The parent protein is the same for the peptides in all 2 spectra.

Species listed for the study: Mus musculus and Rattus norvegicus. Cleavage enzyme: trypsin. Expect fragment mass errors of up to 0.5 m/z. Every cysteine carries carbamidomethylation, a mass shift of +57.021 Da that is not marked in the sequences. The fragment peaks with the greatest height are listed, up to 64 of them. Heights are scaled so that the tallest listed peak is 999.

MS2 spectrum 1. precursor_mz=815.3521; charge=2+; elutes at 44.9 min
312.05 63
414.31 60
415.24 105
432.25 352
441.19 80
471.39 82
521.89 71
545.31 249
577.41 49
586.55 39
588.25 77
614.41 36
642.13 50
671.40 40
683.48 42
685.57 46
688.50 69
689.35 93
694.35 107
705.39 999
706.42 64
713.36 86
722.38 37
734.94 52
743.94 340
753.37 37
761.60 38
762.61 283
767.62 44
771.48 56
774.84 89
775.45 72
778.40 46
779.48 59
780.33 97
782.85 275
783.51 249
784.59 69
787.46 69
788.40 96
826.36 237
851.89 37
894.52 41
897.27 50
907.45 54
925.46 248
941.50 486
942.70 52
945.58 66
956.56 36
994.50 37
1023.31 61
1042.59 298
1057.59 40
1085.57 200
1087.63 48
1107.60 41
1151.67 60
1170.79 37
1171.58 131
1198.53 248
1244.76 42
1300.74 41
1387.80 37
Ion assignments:
432.25,y3 +PCR
545.31,y4 +L
705.39,y5 +C
941.50,y7 +HV
471.39,y7^2
1042.59,y8 +T
521.89,y8^2
1171.58,y9 +E
1300.74,y10 +E
1387.80,y11 +S
694.35,y11^2
743.94,y12^2 +V
588.25,b5
689.35,b6 +T
826.36,b7 +H
925.46,b8 +V
1085.57,b9 +C
1198.53,b10 +L
414.31,y3-H2O
415.24,y3-NH3
787.46,y6-NH3
441.19,b4-H2O
671.40,b6-H2O
907.45,b8-H2O
706.42,y5 13C
Match: (+27.99)-DVSEETHVCLPCR (confidence 90%)

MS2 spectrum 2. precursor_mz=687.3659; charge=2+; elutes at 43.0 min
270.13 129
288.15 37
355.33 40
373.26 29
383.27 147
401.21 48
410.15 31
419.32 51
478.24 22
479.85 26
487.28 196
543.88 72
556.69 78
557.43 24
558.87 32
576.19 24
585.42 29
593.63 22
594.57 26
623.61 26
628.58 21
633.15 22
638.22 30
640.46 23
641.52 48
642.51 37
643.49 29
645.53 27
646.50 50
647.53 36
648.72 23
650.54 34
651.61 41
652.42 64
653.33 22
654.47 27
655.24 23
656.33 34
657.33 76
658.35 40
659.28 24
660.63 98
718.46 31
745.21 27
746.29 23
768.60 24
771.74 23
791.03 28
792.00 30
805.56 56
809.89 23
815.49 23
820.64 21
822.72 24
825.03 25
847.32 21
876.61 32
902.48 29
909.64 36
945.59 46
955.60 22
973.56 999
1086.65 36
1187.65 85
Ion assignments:
419.32,y4
718.46,y7 +S(+27.99)AL
805.56,y8 +S
876.61,y9 +A
973.56,y10 +P
487.28,y10^2
1086.65,y11 +L
1187.65,y12 +T
288.15,b3 +SVT
656.33,b7
270.13,b3-H2O
383.27,b4-H2O
373.26,a4
Match: SVTLPASS(+27.99)ALSANK (confidence 85%)

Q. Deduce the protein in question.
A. Metabotropic glycine receptor (Gpr158, Q8C419, Mus musculus).

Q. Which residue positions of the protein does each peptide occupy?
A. DVSEETHVCLPCR (384-396), SVTLPASSALSANK (1181-1194).

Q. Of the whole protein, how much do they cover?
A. They account for 27 of the protein's 1200 residues (2%).